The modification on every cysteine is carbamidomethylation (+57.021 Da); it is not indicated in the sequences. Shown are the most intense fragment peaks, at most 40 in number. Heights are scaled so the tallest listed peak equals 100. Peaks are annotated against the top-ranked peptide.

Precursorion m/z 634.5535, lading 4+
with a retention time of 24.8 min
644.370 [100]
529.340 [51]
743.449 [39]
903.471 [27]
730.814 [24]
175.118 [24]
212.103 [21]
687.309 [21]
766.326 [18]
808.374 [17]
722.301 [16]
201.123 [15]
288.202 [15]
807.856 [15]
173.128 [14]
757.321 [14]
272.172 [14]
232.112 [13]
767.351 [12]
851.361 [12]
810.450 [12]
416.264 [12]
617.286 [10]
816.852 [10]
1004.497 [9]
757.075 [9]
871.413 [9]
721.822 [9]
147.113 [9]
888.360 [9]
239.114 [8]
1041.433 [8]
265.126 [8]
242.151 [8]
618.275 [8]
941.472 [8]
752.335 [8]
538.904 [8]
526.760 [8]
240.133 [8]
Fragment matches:
| m/z | ion |
|---|---|
| 644.370 | y5 |
| 529.340 | y4 |
| 743.449 | y6 |
| 903.471 | y7 |
| 730.814 | b14(2+) |
| 175.118 | y1 |
| 212.103 | b2 |
| 687.309 | b13(2+) |
| 766.326 | b15(2+) |
| 722.301 | b14-NH3(2+) |
| 288.202 | y2 |
| 807.856 | b16-H2O(2+) |
| 757.321 | b15-H2O(2+) |
| 416.264 | y3 |
| 816.852 | b16(2+) |
| 721.822 | b14-H2O(2+) |
| 888.360 | b17-NH3(2+) |
| 265.126 | b3-H2O |
| 242.151 | internal LQ |
| 240.133 | internal PAA |
Call: NPAGECHRPPAADSATCVDLQLR
Match probability: 99%
Other candidates: -
PTMs: only the fixed ones; Precursor mass error: +3.7 ppm; Explained intensity: 68%; Bonds covered: 11 of 22; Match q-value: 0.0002; Source protein: Carboxypeptidase Z (CPZ, Q66K79); Taxon: Homo sapiens; Observed mass: 2534.185 Da; Residues whose order the peaks leave open: N1-P2, A3-D13

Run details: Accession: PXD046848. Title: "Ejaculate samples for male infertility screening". Organism(s): Homo sapiens. Experimental condition: material: whole ejaculate; clinical group: healthy normozoospermic fertile. Proteolysis was carried out with trypsin. Tandem mass spectra were obtained on Q Exactive HF.